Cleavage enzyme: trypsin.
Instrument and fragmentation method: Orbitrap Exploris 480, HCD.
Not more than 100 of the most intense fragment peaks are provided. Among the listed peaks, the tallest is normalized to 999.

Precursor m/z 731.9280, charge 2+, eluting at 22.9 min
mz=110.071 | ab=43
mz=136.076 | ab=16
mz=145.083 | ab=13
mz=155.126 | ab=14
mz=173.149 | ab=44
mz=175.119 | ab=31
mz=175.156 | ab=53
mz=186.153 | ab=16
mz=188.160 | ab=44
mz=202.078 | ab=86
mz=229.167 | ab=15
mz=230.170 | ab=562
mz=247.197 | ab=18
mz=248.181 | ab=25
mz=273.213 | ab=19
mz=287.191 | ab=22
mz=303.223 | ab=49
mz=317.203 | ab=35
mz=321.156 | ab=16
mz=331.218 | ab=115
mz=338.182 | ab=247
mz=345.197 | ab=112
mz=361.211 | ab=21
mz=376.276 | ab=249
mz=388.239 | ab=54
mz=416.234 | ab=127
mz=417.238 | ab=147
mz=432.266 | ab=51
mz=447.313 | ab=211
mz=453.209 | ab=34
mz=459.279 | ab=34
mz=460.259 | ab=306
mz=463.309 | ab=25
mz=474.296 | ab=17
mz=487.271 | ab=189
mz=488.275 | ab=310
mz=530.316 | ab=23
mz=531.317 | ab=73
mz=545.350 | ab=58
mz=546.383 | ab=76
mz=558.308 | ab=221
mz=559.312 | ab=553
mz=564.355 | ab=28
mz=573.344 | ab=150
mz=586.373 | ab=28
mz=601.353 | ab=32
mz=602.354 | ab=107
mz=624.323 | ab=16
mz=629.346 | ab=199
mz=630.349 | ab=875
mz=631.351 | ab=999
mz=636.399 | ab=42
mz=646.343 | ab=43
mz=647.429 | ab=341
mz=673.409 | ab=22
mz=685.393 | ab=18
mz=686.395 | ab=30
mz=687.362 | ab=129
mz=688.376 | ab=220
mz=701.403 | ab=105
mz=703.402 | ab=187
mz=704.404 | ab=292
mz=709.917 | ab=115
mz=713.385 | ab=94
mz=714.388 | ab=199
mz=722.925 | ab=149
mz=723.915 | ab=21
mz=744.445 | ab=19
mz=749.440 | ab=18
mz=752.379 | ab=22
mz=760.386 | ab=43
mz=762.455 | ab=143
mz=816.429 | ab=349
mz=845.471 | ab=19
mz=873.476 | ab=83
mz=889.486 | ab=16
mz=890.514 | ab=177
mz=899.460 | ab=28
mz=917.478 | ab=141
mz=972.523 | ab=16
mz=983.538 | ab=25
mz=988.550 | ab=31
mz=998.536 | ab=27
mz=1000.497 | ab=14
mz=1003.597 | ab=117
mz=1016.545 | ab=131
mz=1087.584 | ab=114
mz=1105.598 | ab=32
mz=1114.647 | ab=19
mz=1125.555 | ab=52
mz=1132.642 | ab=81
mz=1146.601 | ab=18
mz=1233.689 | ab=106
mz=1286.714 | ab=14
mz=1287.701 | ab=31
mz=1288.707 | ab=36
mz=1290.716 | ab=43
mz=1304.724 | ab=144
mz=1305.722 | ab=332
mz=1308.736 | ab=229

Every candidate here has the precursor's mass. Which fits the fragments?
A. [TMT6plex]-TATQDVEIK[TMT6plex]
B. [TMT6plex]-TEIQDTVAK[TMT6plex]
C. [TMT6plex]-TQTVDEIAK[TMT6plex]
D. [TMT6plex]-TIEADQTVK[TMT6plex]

B ([TMT6plex]-TEIQDTVAK[TMT6plex]).

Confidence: 99%
Fragment annotation: tag ion (230.17) | a1 (303.22) | b1 (331.22) | y1 (376.28) | a2 (432.27) | y2 (447.31) | b2 (460.26) | a3 (545.35) | y3 (546.38) | y8-NH3++ (558.31) | b3 (573.34) | y4 (647.43) | a4 (673.41) | b4 (701.40) | precursor-H2O++ (722.93) | y5-H2O (744.45) | y5 (762.46) | b5 (816.43) | a6 (889.49) | y6 (890.51) | b6-H2O (899.46) | b6 (917.48) | a7 (988.55) | b7-H2O (998.54) | y7 (1003.60) | b7 (1016.55) | b8 (1087.58) | y8 (1132.64)